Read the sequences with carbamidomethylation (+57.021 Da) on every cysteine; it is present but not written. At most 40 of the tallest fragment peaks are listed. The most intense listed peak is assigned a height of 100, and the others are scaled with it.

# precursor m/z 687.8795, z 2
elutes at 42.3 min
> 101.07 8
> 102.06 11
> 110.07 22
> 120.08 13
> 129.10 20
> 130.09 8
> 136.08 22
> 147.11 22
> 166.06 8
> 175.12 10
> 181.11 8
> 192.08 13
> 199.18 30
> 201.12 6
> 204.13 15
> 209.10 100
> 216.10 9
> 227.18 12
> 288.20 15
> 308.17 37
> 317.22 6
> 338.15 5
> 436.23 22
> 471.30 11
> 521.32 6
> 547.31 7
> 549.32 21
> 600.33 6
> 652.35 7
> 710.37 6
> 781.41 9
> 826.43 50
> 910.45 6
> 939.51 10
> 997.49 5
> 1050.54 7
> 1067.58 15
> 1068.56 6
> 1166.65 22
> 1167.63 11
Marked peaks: imm Q = 101.07, imm E = 102.06, imm H = 110.07, y1-H2O = 129.10, y1-NH3 = 130.09, y1 = 147.11, a2 = 181.11, y2 = 204.13, b2 = 209.10, b3 = 308.17, y3 = 317.22, b4 = 436.23, y5 = 471.30, a5 = 521.32, b5 = 549.32, y6 = 600.33, y12++ = 652.35, y8 = 826.43, y9 = 939.51, y10-NH3 = 1050.54, y10 = 1067.58, y11 = 1166.65
Best hit: AHVQIPEEGPIGK [99%]
Modifications: none; Theoretical neutral mass: 1373.7303 Da; Precursor error: +10.3 ppm; Explained intensity: 69%; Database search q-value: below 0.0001; Protein's organism: Mus musculus; Order taken from the database: P6-E7, G9-P10

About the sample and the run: Sample origin: Mus musculus. Proteins were subjected to digestion with trypsin. The instrument was Q Exactive, and the fragmentation method was HCD.